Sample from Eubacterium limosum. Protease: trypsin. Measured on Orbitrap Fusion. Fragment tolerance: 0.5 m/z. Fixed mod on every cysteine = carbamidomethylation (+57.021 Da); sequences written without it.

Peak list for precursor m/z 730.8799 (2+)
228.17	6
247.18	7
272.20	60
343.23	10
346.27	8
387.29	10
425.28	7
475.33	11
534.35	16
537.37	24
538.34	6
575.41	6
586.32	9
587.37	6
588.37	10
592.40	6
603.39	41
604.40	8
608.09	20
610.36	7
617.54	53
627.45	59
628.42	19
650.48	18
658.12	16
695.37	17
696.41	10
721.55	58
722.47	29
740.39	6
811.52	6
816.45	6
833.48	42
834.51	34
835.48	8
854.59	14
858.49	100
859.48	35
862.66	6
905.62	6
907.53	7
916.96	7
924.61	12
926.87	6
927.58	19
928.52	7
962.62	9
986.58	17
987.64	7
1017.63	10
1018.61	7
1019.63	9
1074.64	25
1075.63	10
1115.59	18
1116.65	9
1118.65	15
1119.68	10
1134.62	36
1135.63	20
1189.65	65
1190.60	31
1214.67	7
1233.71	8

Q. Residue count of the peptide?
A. Number of residues: 12.

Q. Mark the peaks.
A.
y2	272.20
y3	387.29
y4	534.35
y7	858.49
y8	986.58
y9	1115.59
y10	1214.67
y10^2+	608.09
b2	247.18
b3	346.27
b4	475.33
b5	603.39
b8	927.58
b9	1074.64
b10	1189.65
b5-NH3	586.32
b7-NH3	811.52
a5	575.41
parent-H2O^2+	721.55
b5 isotope	604.40
y7 isotope	859.48
b8 isotope	928.52
y8 isotope	987.64
b9 isotope	1075.63
y9 isotope	1116.65
b10 isotope	1190.60

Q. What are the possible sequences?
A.
1) VFVEQPQVFDPR | confident, 99%